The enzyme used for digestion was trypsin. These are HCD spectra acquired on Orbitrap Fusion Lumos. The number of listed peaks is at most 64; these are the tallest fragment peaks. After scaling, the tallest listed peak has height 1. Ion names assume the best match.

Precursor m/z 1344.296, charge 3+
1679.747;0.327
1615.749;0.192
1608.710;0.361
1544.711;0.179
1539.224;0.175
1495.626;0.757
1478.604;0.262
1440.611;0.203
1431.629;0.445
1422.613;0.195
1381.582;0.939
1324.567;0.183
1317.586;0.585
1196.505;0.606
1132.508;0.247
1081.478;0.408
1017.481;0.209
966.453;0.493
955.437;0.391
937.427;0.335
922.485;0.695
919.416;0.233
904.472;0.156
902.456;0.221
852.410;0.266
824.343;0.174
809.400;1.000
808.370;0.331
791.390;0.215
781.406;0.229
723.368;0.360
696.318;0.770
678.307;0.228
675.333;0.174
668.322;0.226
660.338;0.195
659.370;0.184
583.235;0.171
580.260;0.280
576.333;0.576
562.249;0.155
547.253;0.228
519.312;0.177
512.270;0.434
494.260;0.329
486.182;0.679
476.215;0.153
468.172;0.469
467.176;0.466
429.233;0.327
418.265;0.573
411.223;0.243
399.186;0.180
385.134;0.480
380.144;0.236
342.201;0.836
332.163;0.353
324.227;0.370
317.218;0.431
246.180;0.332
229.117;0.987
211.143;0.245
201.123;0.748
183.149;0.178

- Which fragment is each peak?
  int. PI-CO at 183.149 | a(2) at 201.123 | int. PI at 211.143 | b(2) at 229.117 | y(2) at 246.180 | y(3) at 317.218 | int. PII at 324.227 | int. ALM(ox) at 332.163 | b(3) at 342.201 | int. TYD at 380.144 | int. PGDD at 385.134 | b(4)-H2O at 411.223 | y(4) at 418.265 | b(4) at 429.233 | int. STYD at 467.176 | int. PGDDT at 486.182 | b(5)-H2O at 512.270 | y(5) at 519.312 | y(6) at 576.333 | int. PGDDTP at 583.235 | y(7)-CH4SO at 659.370 | b(6)-H2O at 675.333 | y(7) at 723.368 | b(7) at 808.370 | y(8) at 852.410 | y(9)-CH4SO at 902.456 | b(8)-H2O at 937.427 | b(8) at 955.437 | y(9) at 966.453 | y(10)-CH4SO at 1017.481 | y(10) at 1081.478 | y(11)-CH4SO at 1132.508 | y(11) at 1196.505 | y(13)-CH4SO at 1317.586 | y(12) at 1324.567 | y(13) at 1381.582 | b(13)-H2O at 1422.613 | y(14)-CH4SO at 1431.629 | b(13) at 1440.611 | y(14)-NH3 at 1478.604 | y(14) at 1495.626 | y(15)-CH4SO at 1544.711 | y(15) at 1608.710 | y(16)-CH4SO at 1615.749 | y(16) at 1679.747

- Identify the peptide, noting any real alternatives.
  DLLSTYDFPGDDTPIIIGSALM(ox)ALNGQDDNEM(ox)GTTAVK (99%)

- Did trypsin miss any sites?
  None present.

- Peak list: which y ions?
  y2, y3, y4, y5, y6, y7, y8, y9, y10, y11, y12, y13, y14, y15 and y16.

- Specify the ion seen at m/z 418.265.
  The ion y(4) gives the peak at m/z 418.265; it corresponds to the last 4 residues (TAVK), charge 1+.